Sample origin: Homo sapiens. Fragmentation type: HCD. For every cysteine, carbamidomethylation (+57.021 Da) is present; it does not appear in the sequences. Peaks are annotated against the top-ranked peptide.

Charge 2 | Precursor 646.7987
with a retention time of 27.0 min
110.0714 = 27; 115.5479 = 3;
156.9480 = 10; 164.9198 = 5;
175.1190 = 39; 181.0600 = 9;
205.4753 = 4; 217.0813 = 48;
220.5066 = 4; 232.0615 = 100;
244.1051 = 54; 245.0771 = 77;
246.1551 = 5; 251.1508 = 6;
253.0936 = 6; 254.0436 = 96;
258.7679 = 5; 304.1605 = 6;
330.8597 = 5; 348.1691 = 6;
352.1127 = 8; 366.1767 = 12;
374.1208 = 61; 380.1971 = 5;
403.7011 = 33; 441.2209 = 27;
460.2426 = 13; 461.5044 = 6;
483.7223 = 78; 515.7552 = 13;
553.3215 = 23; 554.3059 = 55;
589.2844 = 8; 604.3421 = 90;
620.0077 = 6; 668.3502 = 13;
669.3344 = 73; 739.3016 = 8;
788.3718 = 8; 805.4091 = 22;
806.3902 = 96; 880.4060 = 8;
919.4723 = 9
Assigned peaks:
m/z 175.12: y1
m/z 304.16: y2
m/z 441.22: y3
m/z 554.31: y4
m/z 669.33: y5
m/z 806.39: y6
m/z 403.70: y6²⁺
m/z 919.47: y7
m/z 460.24: y7²⁺
m/z 589.28: y9²⁺
m/z 245.08: b2
m/z 374.12: b3
m/z 788.37: y6-H2O
m/z 515.76: y8-H2O²⁺
m/z 217.08: a2
m/z 251.15: internal IH
m/z 253.09: internal HD
m/z 366.18: internal IHD
m/z 110.07: imm H
Call: DEEIHDLHQ[Deamidated]R
ID confidence: 99%
Mods: deamidation on Q9 | Molecular formula: C53H81N17O21 | Calculated mass: 1291.5793 Da | Intensity explained: 52% | Cleavages seen: 9 of 9 | From protein: Epoxide hydrolase 1 (EPHX1, P07099) | Residues: 57-66